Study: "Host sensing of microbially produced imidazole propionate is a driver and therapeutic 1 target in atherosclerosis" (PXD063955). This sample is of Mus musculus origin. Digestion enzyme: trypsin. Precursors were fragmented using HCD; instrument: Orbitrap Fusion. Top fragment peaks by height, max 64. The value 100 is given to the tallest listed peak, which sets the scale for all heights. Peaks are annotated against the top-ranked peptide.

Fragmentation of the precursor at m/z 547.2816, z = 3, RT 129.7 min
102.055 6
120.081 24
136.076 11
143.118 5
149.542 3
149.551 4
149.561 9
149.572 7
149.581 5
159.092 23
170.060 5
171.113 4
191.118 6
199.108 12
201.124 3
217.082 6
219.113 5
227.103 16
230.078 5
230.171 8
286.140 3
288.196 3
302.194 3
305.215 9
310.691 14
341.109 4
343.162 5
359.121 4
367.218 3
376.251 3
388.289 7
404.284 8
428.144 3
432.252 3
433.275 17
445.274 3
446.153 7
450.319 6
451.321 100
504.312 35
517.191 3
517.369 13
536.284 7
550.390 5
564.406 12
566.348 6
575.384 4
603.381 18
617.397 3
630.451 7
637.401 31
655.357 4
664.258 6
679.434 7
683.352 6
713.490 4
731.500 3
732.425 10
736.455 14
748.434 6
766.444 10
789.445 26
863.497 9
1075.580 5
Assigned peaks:
y1 451.321
y2 637.401
y3 766.444
y4 863.497
y4 2+ 432.252
b2 219.113
b6 664.258
y2-NH3 2+ 310.691
y3-H2O 748.434
a2 191.118
int. END-H2O 341.109
int. NDL 343.162
int. END 359.121
int. SEND 446.153
imm E 102.055
imm F 120.081
imm W 159.092
whole tag 305.215
Putative peptide: FASENDLPEWK(tmtpro) - high
Modified residues: a TMTpro tag on K11; Calculated mass: 1638.8214 Da; Error: +0.9 ppm; Explained intensity: 43%; Bond coverage: 6 of 10; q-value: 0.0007; Measured neutral mass: 1638.823 Da; Residues the ladder does not order: F1-A2, S3-D6